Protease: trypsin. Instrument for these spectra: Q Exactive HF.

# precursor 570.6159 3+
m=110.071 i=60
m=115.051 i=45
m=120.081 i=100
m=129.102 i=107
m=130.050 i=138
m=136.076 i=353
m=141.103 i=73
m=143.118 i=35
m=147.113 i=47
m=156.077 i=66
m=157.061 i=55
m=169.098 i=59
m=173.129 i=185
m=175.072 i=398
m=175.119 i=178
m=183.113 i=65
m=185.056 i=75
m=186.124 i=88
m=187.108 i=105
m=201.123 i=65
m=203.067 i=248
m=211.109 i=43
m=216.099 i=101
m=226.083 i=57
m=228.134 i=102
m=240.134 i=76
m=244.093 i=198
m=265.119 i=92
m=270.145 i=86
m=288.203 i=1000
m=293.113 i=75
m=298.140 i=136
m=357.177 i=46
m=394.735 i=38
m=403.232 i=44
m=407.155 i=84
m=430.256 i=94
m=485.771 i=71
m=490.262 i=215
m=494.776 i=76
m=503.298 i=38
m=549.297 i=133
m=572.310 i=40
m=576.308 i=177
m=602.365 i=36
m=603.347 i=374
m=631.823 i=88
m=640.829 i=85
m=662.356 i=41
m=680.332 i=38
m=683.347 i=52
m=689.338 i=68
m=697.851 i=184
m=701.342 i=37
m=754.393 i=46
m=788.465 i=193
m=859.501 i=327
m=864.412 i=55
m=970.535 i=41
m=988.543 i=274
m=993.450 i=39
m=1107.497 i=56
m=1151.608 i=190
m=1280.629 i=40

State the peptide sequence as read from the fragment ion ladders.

Converting the precursor at m/z 570.6159 (3+) to neutral mass gives 1708.826 Da.

The y ions, taken from the C-terminus, build up from water plus a proton (19.018):
y1 175.119: +156.101 = R
y2 288.203: +113.084 = L/I
y3 403.232: +115.029 = D
y4 490.262: +87.030 = S
y5 603.347: +113.085 = L/I
y6 788.465: +185.118 = K(+57.02)
y7 859.501: +71.036 = A
y8 988.543: +129.042 = E
y9 1151.608: +163.065 = Y
Last y ion to whole peptide (MH+): 558.23 = a gap, left open

b series, N-terminal residue first, counted from a proton (1.007):
b2 203.067: +202.060 = a gap that could be A + M, or D + S
b 1107.497: +904.430 = a gap, left open

Joining the ladders at b 203.067 and y 1151.608: 356.17 = a gap, left open

These singly charged ions give only part of the sequence: <202.060><356.17>YEAK(cam)LSDLR. L stands for leucine or isoleucine, which have the same mass.

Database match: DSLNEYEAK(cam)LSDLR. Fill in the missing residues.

- DS: calculated 202.059, observed 202.060
- LNE: calculated 356.170, observed 356.17
The peptide's calculated mass is 1708.827 Da.

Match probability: 90%
Annotation: 136.076 [Imm-Y] | 173.129 [int(SL-CO)] | 175.072 [a2] | 175.119 [y1] | 183.113 [int(SL-H2O)] | 185.056 [b2-H2O] | 201.123 [int(SL)] | 203.067 [b2] | 216.099 [int(NE-CO)] | 226.083 [int(NE-H2O)] | 228.134 [int(LN)] | 244.093 [int(NE)] | 265.119 [int(EY-CO)] | 288.203 [y2] | 293.113 [int(EY)] | 298.140 [b3-H2O] | 357.177 [int(LNE)] | 394.735 [y6²⁺] | 403.232 [y3] | 407.155 [int(NEY)] | 430.256 [y7²⁺] | 485.771 [y8-H2O²⁺] | 490.262 [y4] | 494.776 [y8²⁺] | 576.308 [y9²⁺] | 603.347 [y5] | 631.823 [y10-H2O²⁺] | 640.829 [y10²⁺] | 689.338 [y11-NH3²⁺] | 697.851 [y11²⁺] | 754.393 [y12²⁺] | 788.465 [y6] | 859.501 [y7] | 970.535 [y8-H2O] | 988.543 [y8] | 1107.497 [b9] | 1151.608 [y9]